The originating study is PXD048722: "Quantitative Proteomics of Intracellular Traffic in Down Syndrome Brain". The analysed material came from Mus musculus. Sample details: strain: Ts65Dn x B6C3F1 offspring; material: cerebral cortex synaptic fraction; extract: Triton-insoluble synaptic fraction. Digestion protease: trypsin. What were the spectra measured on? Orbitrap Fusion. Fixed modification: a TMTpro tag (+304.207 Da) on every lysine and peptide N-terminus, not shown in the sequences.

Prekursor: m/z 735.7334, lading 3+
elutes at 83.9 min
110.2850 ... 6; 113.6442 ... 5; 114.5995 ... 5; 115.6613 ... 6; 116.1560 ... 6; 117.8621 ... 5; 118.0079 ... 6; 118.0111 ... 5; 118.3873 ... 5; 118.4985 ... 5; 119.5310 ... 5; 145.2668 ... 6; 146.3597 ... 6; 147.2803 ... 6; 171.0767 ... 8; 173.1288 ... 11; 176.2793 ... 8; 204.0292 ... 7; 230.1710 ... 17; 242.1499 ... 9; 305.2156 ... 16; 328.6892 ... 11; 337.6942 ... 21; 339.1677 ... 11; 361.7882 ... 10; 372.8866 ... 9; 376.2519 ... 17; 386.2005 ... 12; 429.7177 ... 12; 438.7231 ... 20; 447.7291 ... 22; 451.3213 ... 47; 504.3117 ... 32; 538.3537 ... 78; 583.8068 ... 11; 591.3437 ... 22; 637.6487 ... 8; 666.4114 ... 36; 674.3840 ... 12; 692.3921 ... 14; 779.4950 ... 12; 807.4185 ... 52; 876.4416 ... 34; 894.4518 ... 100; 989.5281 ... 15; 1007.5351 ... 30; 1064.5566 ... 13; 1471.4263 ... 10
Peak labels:
242.1499  int(LQ)
305.2156  tag ion
376.2519  b1
451.3213  y1
504.3117  b2
538.3537  y2
591.3437  b3
666.4114  y3
674.3840  b4-H2O
692.3921  b4
779.4950  y4
807.4185  b5
876.4416  b6-H2O
894.4518  b6
989.5281  b7-H2O
1007.5351  b7
1064.5566  b8
Plausible peptides:
#1 AQSTDSLGTSSSLQSK (prob. 99%)
Mods: only the fixed ones
Chemical formula: C79[13C]14H159N21[15N]4O35
Monoisotopic mass: 2204.1782 Da
Precursor mass error: +0.1 ppm
Matched intensity: 65%
Cleavages seen: 12 of 15
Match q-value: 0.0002
Source protein: Rab GTPase-binding effector protein 1 (Rabep1, O35551)
Protein's organism: Mus musculus